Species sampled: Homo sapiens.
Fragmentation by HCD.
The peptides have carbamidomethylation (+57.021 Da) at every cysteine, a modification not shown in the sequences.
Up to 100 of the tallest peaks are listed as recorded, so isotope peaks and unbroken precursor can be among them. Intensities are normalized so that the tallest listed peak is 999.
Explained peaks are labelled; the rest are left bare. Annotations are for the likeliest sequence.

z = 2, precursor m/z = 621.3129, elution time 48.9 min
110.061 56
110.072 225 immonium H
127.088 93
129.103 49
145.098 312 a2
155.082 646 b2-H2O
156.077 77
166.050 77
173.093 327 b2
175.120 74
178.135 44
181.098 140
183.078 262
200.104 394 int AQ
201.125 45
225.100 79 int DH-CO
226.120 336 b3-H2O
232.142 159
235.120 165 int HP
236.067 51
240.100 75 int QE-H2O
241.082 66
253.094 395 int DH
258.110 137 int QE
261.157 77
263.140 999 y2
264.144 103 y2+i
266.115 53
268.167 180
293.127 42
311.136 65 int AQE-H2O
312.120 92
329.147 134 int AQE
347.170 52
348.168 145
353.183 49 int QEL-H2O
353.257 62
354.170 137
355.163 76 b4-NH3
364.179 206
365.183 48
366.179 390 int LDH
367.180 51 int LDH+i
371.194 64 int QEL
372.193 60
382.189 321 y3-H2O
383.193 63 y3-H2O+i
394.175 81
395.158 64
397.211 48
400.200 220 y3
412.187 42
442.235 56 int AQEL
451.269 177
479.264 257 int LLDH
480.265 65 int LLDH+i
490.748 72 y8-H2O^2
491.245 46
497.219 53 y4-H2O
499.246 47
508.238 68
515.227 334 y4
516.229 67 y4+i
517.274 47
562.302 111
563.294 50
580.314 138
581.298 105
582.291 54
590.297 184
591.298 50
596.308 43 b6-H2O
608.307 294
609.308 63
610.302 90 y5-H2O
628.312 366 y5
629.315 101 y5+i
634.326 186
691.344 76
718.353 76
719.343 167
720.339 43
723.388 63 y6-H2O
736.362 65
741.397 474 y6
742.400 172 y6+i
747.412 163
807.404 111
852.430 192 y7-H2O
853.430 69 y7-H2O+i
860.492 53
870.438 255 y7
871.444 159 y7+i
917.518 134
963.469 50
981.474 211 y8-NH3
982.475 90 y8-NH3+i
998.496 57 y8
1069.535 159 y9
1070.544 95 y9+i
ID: ATAQELLDHPF
Match probability: 99%
Runners-up: n/a
Mods: none | Calculated monoisotopic mass: 1240.6088 Da | Precursor error: +2.0 ppm | Bonds covered: 8 of 10 | Protein's organism: Homo sapiens | Precursor neutral mass: 1240.611 Da | Order not shown by the fragments: A1-T2, P10-F11